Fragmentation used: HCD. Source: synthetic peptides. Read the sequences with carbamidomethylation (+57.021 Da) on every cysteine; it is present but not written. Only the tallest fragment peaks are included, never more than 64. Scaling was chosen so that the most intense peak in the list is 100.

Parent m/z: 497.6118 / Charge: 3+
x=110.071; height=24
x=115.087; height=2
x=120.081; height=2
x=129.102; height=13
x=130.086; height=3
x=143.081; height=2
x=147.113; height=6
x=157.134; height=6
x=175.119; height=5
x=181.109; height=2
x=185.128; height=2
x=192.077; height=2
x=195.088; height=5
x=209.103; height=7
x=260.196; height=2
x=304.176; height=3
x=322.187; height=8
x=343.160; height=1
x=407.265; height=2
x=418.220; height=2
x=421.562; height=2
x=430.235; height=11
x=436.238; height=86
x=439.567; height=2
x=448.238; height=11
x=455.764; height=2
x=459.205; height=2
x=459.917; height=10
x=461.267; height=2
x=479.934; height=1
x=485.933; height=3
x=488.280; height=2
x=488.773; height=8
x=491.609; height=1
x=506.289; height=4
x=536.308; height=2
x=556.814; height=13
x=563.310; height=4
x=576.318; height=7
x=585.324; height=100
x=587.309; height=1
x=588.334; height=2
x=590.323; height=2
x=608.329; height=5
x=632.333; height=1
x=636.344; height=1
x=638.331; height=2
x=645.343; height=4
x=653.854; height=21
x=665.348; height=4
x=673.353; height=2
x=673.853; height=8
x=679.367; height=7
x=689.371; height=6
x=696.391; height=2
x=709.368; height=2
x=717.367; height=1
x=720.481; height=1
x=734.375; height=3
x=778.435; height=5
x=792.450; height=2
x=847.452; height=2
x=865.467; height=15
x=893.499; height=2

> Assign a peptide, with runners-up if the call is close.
{"LAHGTTTLAFRFR": "99%"}

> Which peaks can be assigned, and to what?
110.071,immonium H
120.081,immonium F
157.134,a2
175.119,y1
181.109,int. AH-CO
185.128,b2
195.088,int. HG
209.103,int. AH
304.176,b3-H2O
322.187,b3
436.238,y11^3
455.764,y7^2
459.917,y12^3
491.609,parent-H2O^3
506.289,y8^2
556.814,y9^2
576.318,b11-H2O^2
585.324,b11^2
608.329,y4-NH3
645.343,y11-NH3^2
653.854,y11^2
679.367,y5-NH3
689.371,y12^2
696.391,y5
792.450,y6-NH3
893.499,y7-NH3